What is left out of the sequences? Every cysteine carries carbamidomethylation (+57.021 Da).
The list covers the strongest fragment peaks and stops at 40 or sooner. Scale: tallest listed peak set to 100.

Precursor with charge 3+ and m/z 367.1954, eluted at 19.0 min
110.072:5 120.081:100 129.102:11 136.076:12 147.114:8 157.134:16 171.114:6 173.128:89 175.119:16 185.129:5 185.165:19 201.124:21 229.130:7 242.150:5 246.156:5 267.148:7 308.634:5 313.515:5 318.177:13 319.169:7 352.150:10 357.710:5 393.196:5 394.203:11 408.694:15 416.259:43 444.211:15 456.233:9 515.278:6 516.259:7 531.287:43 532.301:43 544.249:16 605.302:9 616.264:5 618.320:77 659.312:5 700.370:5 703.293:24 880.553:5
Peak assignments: y1 (175.119), y3 (319.169), y4 (456.233), y5 (616.264), y5²⁺ (308.634), y6 (703.293), y6²⁺ (352.150), y7²⁺ (408.694), y8²⁺ (444.211), a2 (185.165), imm H (110.072)
Call: LVALSCHGSR (prob. 99%)
Modified residues: only the fixed ones
Elemental formula: C45H78N16O14S
Calculated mass: 1098.5604 Da
Explained intensity: 18%
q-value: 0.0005

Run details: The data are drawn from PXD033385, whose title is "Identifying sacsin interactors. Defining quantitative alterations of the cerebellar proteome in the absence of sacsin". The study covers Homo sapiens and Mus musculus. Recorded for this sample: strain: C57BL/6; material: cerebellum; genotype: wild type; extract: whole tissue lysate (8 M urea); method: Orbitrap Exploris 480. Digestion protease: trypsin. The peptide ions were fragmented by HCD.